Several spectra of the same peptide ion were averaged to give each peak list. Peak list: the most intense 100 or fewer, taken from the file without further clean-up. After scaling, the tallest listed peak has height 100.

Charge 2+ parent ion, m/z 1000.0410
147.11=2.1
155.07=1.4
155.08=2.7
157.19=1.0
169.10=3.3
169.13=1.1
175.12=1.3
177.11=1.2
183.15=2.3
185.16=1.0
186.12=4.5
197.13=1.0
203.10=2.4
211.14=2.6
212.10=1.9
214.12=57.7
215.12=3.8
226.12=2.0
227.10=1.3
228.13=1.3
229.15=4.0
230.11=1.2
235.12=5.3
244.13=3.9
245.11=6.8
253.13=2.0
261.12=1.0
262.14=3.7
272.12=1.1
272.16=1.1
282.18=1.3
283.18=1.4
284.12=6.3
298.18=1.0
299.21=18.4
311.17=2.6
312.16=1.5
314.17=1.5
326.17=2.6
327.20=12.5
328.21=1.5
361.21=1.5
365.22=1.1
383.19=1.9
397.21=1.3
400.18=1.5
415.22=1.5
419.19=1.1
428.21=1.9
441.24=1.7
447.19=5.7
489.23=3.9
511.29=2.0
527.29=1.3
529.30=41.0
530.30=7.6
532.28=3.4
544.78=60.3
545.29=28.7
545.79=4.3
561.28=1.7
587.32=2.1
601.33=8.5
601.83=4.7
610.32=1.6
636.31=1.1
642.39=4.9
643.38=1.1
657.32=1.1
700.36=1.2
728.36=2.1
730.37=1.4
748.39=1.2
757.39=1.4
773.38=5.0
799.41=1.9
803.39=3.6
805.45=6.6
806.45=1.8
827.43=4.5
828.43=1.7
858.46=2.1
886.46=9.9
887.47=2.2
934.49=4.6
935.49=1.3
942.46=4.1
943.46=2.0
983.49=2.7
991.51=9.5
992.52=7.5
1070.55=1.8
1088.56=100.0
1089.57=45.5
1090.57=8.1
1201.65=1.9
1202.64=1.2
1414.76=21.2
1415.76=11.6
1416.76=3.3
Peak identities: y1 +K (147.11) | y2 +D (262.14) | y3 +V (361.21) | y5 +PA (529.30) | y6 +I (642.39) | y7 +Y (805.45) | y8 +E (934.49) | y9 +G (991.51) | y10 +P (1088.56) | y10^2 (544.78) | y11 +I (1201.65) | y11^2 (601.33) | y14 +GGV (1414.76) | y2-18 (244.13) | y2-17 (245.11) | y4-17 (415.22) | y5-18 (511.29) | y10-18 (1070.55) | int(PG) (155.08) | int(PA) (169.10) | int(IP-28) (183.15) | int(KG) (186.12) | int(IP) (211.14) | int(GGV) (214.12) | int(IPA) (282.18) | int(PGE) (284.12) | int(IKG) (299.21) | int(GGVI) (327.20) | int(PAVD) (383.19) | int(IPGE) (397.21) | int(PGEY) (447.19) | int(PGEYIP) (657.32) | int(GGV)+i (215.12) | int(GGVI)+i (328.21) | y5+i (530.30) | y10^2+i (545.29) | y10^2+2i (545.79) | y11^2+i (601.83) | y6+i (643.38) | y7+i (806.45) | y8+i (935.49) | y9+i (992.52) | y10+i (1089.57) | y10+2i (1090.57) | y11+i (1202.64) | y14+i (1415.76) | y14+2i (1416.76)
Best match: IN(+0.98)DIKGGVIPGEYIPAVDK
Assignment confidence: 0.99
Modifications: deamidation on N2
Elemental formula: C91H147N21O29
Cleavages seen: 11 of 18
Taxon: Escherichia coli
Residues whose order the peaks leave open: I1-K5, G6-V8, P15-A16

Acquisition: Taxonomy: Escherichia coli. The fragmentation method was HCD.